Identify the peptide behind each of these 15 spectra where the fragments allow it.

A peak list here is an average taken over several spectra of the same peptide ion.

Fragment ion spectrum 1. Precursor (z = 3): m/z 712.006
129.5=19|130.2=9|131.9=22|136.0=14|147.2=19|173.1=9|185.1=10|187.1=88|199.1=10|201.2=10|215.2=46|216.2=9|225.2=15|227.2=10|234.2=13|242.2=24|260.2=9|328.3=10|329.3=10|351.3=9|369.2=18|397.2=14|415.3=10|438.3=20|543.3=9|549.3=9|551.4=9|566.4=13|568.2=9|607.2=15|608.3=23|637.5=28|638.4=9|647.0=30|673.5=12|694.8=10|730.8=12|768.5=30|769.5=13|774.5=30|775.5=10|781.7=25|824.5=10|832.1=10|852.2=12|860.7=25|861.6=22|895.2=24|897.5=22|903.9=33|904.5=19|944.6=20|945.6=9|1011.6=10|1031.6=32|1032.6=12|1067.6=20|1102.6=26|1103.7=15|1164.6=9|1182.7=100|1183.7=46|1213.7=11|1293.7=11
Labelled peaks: 147.2 (y1), 234.2 (y2), 438.3 (y4), 566.4 (y5), 637.5 (y6), 774.5 (y7), 944.6 (y9), 1031.6 (y10), 1102.6 (y11), 673.5 (y13^2), 730.8 (y14^2), 781.7 (y15^2), 832.1 (y16^2), 860.7 (y17^2), 903.9 (y18^2), 215.2 (b2), 328.3 (b3), 415.3 (b4), 130.2 (y1-NH3), 1213.7 (y12-NH3), 397.2 (b4-H2O), 187.1 (a2), 638.4 (y6 isotope), 775.5 (y7 isotope), 945.6 (y9 isotope), 1032.6 (y10 isotope), 1103.7 (y11 isotope)
ID: DVISGTTDDQASGIHAQGFSK
Est. probability: 99%
Chemical formula: C89H140N26O35
Calculated monoisotopic mass: 2132.9974 Da
Matched intensity: 46%
Residues whose order the peaks leave open: D1-V2, D9-Q10, G13-I14, G18-F19

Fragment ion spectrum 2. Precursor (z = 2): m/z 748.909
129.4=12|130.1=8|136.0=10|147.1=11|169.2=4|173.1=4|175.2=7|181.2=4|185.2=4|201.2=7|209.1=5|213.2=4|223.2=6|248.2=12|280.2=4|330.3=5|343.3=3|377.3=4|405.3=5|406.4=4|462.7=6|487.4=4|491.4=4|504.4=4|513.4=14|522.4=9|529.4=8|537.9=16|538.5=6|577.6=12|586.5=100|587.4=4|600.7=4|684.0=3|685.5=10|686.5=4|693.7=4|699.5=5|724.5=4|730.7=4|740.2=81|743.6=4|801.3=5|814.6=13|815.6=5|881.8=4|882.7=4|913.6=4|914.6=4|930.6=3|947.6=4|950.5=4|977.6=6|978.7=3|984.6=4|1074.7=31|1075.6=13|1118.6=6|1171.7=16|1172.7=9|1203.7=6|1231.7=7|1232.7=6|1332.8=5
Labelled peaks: 147.1 (y1), 248.2 (y2), 529.4 (y5), 685.5 (y6), 814.6 (y7), 977.6 (y8), 1074.7 (y9), 537.9 (y9^2), 1171.7 (y10), 586.5 (y10^2), 130.1 (y1-NH3), 577.6 (y10-H2O^2), 209.1 (b2-H2O), 405.3 (b4-H2O), 950.5 (b8-H2O), 1118.6 (b10-H2O), 1231.7 (b11-H2O), 1332.8 (b12-H2O), 740.2 (prec-H2O^2), 136.0 (Y immonium), 686.5 (y6 isotope), 815.6 (y7 isotope), 978.7 (y8 isotope), 1075.6 (y9 isotope), 1172.7 (y10 isotope)
ID: EPVPPYERPALTK
Est. probability: 99%
Chemical formula: C69H109N17O20
Calculated monoisotopic mass: 1495.8035 Da
Matched intensity: 67%
Residues whose order the peaks leave open: E1-V3, P9-L11

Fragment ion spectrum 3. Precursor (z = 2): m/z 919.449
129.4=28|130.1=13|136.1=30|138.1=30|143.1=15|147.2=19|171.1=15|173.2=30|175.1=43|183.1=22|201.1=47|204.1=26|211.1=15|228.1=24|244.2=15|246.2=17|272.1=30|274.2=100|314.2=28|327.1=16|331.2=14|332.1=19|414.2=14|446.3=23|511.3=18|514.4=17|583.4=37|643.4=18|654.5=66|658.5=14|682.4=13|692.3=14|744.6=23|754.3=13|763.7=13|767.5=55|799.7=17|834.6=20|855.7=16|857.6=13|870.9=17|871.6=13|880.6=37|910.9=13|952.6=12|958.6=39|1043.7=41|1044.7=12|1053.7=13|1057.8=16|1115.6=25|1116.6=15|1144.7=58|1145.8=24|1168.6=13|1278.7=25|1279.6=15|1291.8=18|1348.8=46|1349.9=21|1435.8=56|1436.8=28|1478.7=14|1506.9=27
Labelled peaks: 175.1 (y1), 274.2 (y2), 446.3 (y4), 583.4 (y5), 654.5 (y6), 767.5 (y7), 880.6 (y8), 1043.7 (y9), 1144.7 (y10), 1291.8 (y11), 1348.8 (y12), 1435.8 (y13), 1506.9 (y14), 201.1 (b2), 332.1 (b3), 958.6 (b9), 183.1 (b2-H2O), 314.2 (b3-H2O), 173.2 (a2), 910.9 (prec-H2O^2), 136.1 (Y immonium), 1044.7 (y9 isotope), 1145.8 (y10 isotope), 1349.9 (y12 isotope), 1436.8 (y13 isotope)
ID: EAMASGFTYLLAHGDVR
Est. probability: 99%
Chemical formula: C81H124N22O25S
Calculated monoisotopic mass: 1836.8829 Da
Matched intensity: 58%
Residues whose order the peaks leave open: E1-A2, G14-D15

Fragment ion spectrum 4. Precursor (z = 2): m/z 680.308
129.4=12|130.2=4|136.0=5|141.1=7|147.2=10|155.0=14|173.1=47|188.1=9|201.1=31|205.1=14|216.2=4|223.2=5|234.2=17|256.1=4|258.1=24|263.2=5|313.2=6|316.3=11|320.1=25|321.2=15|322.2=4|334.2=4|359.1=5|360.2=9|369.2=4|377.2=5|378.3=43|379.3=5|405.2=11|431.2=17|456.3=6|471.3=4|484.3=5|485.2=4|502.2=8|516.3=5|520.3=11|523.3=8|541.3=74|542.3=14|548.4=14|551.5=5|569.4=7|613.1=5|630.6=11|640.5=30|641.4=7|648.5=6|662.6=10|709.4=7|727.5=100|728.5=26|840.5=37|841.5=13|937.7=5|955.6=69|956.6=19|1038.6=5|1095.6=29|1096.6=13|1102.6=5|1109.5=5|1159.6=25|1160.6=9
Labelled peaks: 147.2 (y1), 234.2 (y2), 321.2 (y3), 378.3 (y4), 541.3 (y5), 640.5 (y6), 727.5 (y7), 840.5 (y8), 955.6 (y9), 1102.6 (y10), 1159.6 (y11), 201.1 (b2), 258.1 (b3), 405.2 (b4), 520.3 (b5), 216.2 (y2-H2O), 360.2 (y4-H2O), 523.3 (y5-H2O), 709.4 (y7-H2O), 937.7 (y9-H2O), 502.2 (b5-H2O), 1109.5 (b11-NH3), 173.1 (a2), 377.2 (a4), 136.0 (Y immonium), 379.3 (y4 isotope), 542.3 (y5 isotope), 641.4 (y6 isotope), 728.5 (y7 isotope), 841.5 (y8 isotope), 956.6 (y9 isotope), 1160.6 (y11 isotope)
ID: AEGM[Oxidation]DLSVYGSSK
Est. probability: 99%
Chemical formula: C56H90N14O23S
Calculated monoisotopic mass: 1358.6024 Da
Matched intensity: 72%
Residues whose order the peaks leave open: A1-E2

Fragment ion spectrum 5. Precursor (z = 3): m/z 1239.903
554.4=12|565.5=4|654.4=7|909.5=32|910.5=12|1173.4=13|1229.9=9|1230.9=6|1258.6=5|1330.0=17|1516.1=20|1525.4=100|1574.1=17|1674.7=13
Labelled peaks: 909.5 (y6), 1258.6 (y9), 1173.4 (y19^2), 1229.9 (y20^2), 1330.0 (y22^2), 1574.1 (y26^2), 1674.7 (y28^2), 1516.1 (y25-NH3^2), 554.4 (b6-H2O), 654.4 (b7-NH3), 910.5 (y6 isotope)
ID: DLAANSVPYEEALSNGRPTVVEFYADWC[Carbamidomethyl]EVC[Carbamidomethyl]R
Est. probability: 60%

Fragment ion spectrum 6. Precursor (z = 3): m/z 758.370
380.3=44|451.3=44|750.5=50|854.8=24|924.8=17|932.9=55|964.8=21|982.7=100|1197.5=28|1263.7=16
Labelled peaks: 750.5 (y6), 854.8 (y15^2), 380.3 (b5), 451.3 (b6), 1197.5 (b13), 932.9 (b19^2), 982.7 (b20^2)
ID: AGGGHANSETEADLGRPPFVYK
Est. probability: 90%
Chemical formula: C99H149N29O33
Calculated monoisotopic mass: 2272.0873 Da
Matched intensity: 86%
Residues whose order the peaks leave open: A1-H5, S8-D13, L14-R16, P17-F19, Y21-K22

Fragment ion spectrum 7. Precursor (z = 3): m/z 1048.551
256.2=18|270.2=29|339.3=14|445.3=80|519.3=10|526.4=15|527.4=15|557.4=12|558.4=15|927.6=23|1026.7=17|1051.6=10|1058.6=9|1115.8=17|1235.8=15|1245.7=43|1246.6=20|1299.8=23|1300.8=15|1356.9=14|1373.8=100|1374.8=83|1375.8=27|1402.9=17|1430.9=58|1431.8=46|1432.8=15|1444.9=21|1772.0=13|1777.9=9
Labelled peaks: 445.3 (y4), 558.4 (y5), 1373.8 (y14), 1444.9 (y15), 526.4 (b5), 1115.8 (b11), 1430.9 (b13), 339.3 (b3-NH3), 1026.7 (b10-H2O), 1402.9 (a13), 1374.8 (y14 isotope), 1431.8 (b13 isotope)
ID: ELLGLPHGNIAEWPTAAPTGVATTTSLPNSK
Est. probability: 60%

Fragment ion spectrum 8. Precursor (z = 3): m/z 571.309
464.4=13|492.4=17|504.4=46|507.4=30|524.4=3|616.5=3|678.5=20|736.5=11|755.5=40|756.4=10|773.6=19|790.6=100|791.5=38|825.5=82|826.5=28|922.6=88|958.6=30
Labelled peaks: 504.4 (y4), 825.5 (y7), 922.6 (y8), 492.4 (b5), 790.6 (b8), 958.6 (b10), 736.5 (y6-H2O), 773.6 (b8-NH3), 464.4 (a5), 791.5 (b8 isotope), 826.5 (y7 isotope)
ID: AVLAHANLPAYSSLER
Est. probability: 90%
Chemical formula: C76H122N22O23
Calculated monoisotopic mass: 1710.9053 Da
Matched intensity: 82%
Residues whose order the peaks leave open: A1-H5, A6-L8, Y11-S12, S13-R16

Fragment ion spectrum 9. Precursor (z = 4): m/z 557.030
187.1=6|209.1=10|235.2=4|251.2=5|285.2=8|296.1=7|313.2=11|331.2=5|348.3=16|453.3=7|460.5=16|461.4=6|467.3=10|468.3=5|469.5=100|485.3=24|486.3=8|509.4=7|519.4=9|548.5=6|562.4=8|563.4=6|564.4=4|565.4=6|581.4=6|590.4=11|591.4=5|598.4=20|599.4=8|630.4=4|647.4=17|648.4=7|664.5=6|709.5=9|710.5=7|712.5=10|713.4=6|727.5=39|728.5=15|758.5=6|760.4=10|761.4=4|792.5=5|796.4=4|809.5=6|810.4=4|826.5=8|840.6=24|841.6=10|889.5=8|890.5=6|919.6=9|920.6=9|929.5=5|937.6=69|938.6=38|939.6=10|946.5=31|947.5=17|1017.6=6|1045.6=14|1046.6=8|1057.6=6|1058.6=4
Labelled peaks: 348.3 (y3), 485.3 (y4), 598.4 (y5), 727.5 (y6), 840.6 (y7), 937.6 (y8), 469.5 (y8^2), 331.2 (b3), 467.3 (y4-H2O), 581.4 (y5-NH3), 709.5 (y6-H2O), 919.6 (y8-H2O), 920.6 (y8-NH3), 313.2 (b3-H2O or b5^2), 486.3 (y4 isotope), 599.4 (y5 isotope), 728.5 (y6 isotope), 841.6 (y7 isotope), 938.6 (y8 isotope)
ID: DQSFFHQLEGVPLELHSNK
Est. probability: 90%
Chemical formula: C100H149N27O31
Calculated monoisotopic mass: 2224.0913 Da
Matched intensity: 55%
Residues whose order the peaks leave open: D1-S3, F4-V11, S17-K19

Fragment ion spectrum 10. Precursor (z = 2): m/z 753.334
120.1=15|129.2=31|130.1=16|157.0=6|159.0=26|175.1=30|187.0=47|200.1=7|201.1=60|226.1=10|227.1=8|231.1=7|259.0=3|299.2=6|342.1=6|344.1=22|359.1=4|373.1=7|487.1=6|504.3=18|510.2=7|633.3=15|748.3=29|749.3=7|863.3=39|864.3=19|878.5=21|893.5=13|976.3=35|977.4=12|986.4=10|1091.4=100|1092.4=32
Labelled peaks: 175.1 (y1), 504.3 (y4), 633.3 (y5), 748.3 (y6), 863.3 (y7), 976.3 (y8), 1091.4 (y9), 187.0 (b2), 157.0 (y1-H2O), 487.1 (y4-NH3), 159.0 (a2), 749.3 (y6 isotope), 864.3 (y7 isotope), 977.4 (y8 isotope), 1092.4 (y9 isotope)
ID: DADIDLDDESELR
Est. probability: 99%
Chemical formula: C60H96N16O29
Calculated monoisotopic mass: 1504.6529 Da
Matched intensity: 62%
Residues whose order the peaks leave open: D1-A2, D3-I4, S10-L12

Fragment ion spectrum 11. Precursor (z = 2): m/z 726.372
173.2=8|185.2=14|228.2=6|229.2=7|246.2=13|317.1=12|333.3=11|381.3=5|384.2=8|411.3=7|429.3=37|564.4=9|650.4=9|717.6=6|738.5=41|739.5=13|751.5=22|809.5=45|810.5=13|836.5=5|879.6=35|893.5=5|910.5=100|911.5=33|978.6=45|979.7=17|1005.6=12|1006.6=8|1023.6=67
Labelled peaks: 246.2 (y2), 333.3 (y3), 738.5 (y7), 809.5 (y8), 910.5 (y9), 1023.6 (y10), 429.3 (b4), 228.2 (y2-H2O), 229.2 (y2-NH3), 650.4 (y6-NH3), 893.5 (y9-NH3), 1005.6 (y10-H2O), 411.3 (b4-H2O), 717.6 (prec-H2O^2), 739.5 (y7 isotope), 810.5 (y8 isotope), 911.5 (y9 isotope)
ID: DEALLTAANYGSVK
Est. probability: 90%
Chemical formula: C63H102N16O23
Calculated monoisotopic mass: 1450.7304 Da
Matched intensity: 69%
Residues whose order the peaks leave open: D1-L4, A8-G11, V13-K14

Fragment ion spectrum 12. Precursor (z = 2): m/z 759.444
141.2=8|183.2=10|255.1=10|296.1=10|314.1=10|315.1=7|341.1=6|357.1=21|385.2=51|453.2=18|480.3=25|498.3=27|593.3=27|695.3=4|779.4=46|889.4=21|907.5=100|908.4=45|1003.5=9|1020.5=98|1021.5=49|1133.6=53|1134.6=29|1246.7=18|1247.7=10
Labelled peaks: 779.4 (y7), 907.5 (y8), 1020.5 (y9), 1133.6 (y10), 1246.7 (y11), 385.2 (b4), 498.3 (b5), 889.4 (y8-H2O), 1003.5 (y9-NH3), 255.1 (b3-NH3), 480.3 (b5-H2O), 357.1 (a4), 593.3 (y5 or b6-H2O), 908.4 (y8 isotope), 1021.5 (y9 isotope), 1134.6 (y10 isotope), 1247.7 (y11 isotope)
ID: ASILLIQDAAPHLR
Est. probability: 90%
Chemical formula: C68H116N20O19
Calculated monoisotopic mass: 1516.8726 Da
Matched intensity: 90%
Residues whose order the peaks leave open: A1-I3, D8-R14

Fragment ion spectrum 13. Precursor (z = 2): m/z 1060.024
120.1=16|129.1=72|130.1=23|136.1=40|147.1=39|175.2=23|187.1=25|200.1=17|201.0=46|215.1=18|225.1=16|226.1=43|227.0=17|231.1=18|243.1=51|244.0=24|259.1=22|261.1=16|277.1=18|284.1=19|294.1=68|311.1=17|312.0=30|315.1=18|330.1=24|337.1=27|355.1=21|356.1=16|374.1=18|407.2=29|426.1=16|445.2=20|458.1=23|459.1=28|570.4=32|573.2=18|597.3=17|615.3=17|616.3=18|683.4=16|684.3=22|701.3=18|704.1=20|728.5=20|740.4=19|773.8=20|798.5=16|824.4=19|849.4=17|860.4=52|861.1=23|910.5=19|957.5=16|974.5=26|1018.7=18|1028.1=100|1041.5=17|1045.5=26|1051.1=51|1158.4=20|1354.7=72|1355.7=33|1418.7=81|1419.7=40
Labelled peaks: 147.1 (y1), 294.1 (y2), 407.2 (y3), 570.4 (y4), 683.4 (y5), 740.4 (y6), 974.5 (y8), 1045.5 (y9), 1418.7 (y12), 773.8 (y13^2), 259.1 (b2), 330.1 (b3), 459.1 (b4), 573.2 (b5), 701.3 (b6), 798.5 (b7), 129.1 (y1-H2O), 277.1 (y2-NH3), 957.5 (y8-NH3), 312.0 (b3-H2O), 684.3 (b6-NH3), 231.1 (a2), 1051.1 (prec-H2O^2), 120.1 (F immonium), 136.1 (Y immonium), 1419.7 (y12 isotope)
ID: EEAENKPYIASM[Oxidation]GIYIFK
Est. probability: 99%
Chemical formula: C97H147N21O30S
Calculated monoisotopic mass: 2118.0343 Da
Matched intensity: 45%
Residues whose order the peaks leave open: Y8-I9, S11-M12

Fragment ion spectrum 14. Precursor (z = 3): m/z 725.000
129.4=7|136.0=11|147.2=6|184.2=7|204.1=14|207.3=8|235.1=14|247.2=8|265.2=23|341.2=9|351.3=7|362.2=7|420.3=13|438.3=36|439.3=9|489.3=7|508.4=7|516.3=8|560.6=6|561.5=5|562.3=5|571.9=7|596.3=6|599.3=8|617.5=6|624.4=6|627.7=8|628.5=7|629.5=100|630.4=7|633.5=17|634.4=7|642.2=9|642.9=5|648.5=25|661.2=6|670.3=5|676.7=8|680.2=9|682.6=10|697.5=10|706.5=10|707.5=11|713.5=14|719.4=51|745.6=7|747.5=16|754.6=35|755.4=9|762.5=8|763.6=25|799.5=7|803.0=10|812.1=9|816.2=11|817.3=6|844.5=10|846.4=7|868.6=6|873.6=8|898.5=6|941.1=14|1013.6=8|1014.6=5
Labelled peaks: 147.2 (y1), 204.1 (y2), 341.2 (y3), 438.3 (y4), 648.5 (y6), 762.5 (y7), 571.9 (y10^2), 629.5 (y11^2), 747.5 (y13^2), 816.2 (y14^2), 941.1 (y16^2), 627.7 (y16^3), 680.2 (b5), 516.3 (b8^2), 642.2 (b10^2), 706.5 (b11^2), 763.6 (b12^2), 812.1 (b13^2), 868.6 (b14^2), 362.2 (b3-H2O), 633.5 (b10-H2O^2), 697.5 (b11-H2O^2), 754.6 (b12-H2O^2), 803.0 (b13-H2O^2), 265.2 (a2), 420.3 (y4-H2O or y11^3), 719.4 (prec-H2O^3), 136.0 (Y immonium), 439.3 (y4 isotope)
ID: EYSYHHVDHDQNPLPHGK
Est. probability: 99%
Chemical formula: C96H133N29O30
Calculated monoisotopic mass: 2171.9773 Da
Matched intensity: 67%
Residues whose order the peaks leave open: E1-Y2, S3-Y4, H6-V7, H9-D10

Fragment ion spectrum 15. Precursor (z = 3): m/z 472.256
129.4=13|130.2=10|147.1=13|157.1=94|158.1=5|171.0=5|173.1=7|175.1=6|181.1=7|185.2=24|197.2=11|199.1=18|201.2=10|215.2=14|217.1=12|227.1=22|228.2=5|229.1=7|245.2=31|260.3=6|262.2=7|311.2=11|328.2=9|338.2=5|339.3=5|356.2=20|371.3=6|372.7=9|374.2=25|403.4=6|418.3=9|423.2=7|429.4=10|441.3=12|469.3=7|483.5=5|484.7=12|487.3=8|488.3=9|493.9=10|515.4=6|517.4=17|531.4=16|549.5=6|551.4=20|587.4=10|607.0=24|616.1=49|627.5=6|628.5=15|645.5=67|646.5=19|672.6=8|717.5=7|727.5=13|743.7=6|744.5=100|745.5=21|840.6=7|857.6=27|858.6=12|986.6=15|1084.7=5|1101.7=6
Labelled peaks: 147.1 (y1), 262.2 (y2), 418.3 (y3), 531.4 (y4), 645.5 (y5), 744.5 (y6), 372.7 (y6^2), 857.6 (y7), 429.4 (y7^2), 986.6 (y8), 493.9 (y8^2), 1101.7 (y9), 551.4 (y9^2), 616.1 (y10^2), 672.6 (y11^2), 185.2 (b2), 215.2 (b4^2), 245.2 (y2-NH3), 627.5 (y5-H2O), 727.5 (y6-NH3), 840.6 (y7-NH3), 1084.7 (y9-NH3), 607.0 (y10-H2O^2), 157.1 (a2), 646.5 (y5 isotope), 745.5 (y6 isotope), 858.6 (y7 isotope)
ID: ALEDEIVNLRDK
Est. probability: 99%
Chemical formula: C60H103N17O22
Calculated monoisotopic mass: 1413.7464 Da
Matched intensity: 64%
Residues whose order the peaks leave open: none

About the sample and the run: Sample organism: Zea mays. Fragmentation method: HCD. Fragments were measured at unit resolution, so match them within 0.5 m/z.